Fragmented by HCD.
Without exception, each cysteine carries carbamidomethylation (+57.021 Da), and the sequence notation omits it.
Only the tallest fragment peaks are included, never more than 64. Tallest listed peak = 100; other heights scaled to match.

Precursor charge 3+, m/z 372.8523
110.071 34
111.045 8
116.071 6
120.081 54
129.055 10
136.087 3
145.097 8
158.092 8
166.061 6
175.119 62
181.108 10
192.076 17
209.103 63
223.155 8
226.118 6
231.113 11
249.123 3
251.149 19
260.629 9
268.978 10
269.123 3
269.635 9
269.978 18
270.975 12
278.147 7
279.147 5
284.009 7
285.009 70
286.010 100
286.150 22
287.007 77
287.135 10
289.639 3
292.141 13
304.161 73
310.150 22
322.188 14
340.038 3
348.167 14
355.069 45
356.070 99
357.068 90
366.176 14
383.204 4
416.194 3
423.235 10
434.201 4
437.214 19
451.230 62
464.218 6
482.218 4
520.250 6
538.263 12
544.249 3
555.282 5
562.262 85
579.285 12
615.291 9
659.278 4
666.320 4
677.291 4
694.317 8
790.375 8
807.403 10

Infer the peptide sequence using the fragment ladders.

In neutral form, the 3+ precursor at m/z 372.8523 has a mass of 1115.535 Da.

y ions, from the C-terminus, starting at water plus a proton (19.018):
y1 175.119: +156.101 = R
y2 304.161: +129.042 = E
y3 451.230: +147.069 = F
y4 579.285: +128.055 = Q
y5 694.317: +115.032 = D
y6 807.403: +113.086 = L/I
Gap between the last y ion and the whole peptide (MH+): 309.14 = unidentified residues

b series, read from the N-terminus, starting from a proton (1.007):
b? 310.150: +309.143 = unidentified residues
b? 423.235: +113.085 = L/I
b? 538.263: +115.028 = D
b? 666.320: +128.057 = Q
Step from the final b ion to the whole peptide (MH+ - H2O): 432.21 = unidentified residues

These singly charged ions give only part of the sequence: {309.143}LDQFER. I and L are not distinguished.

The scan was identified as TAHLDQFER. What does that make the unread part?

TAH weighs 309.144, for the gap of 309.143.
Peptide mass: 1115.536 Da (calculated).

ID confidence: secure, 99%
Marked peaks: 175.119 is y1, 304.161 is y2, 451.230 is y3, 226.118 is y3++, 579.285 is y4, 694.317 is y5, 807.403 is y6, 310.150 is b3, 423.235 is b4, 538.263 is b5, 269.635 is b5++, 666.320 is b6, 158.092 is y1-NH3, 286.150 is y2-H2O, 287.135 is y2-NH3, 434.201 is y3-NH3, 562.262 is y4-NH3, 677.291 is y5-NH3, 790.375 is y6-NH3, 464.218 is y7-NH3++, 292.141 is b3-H2O, 520.250 is b5-H2O, 260.629 is b5-H2O++, 145.097 is a2, 181.108 is int AH-CO, 209.103 is int AH, 223.155 is int HL-CO, 251.149 is int HL, 322.188 is int AHL, 366.176 is int HLD, 437.214 is int AHLD, 110.071 is Imm-H, 120.081 is Imm-F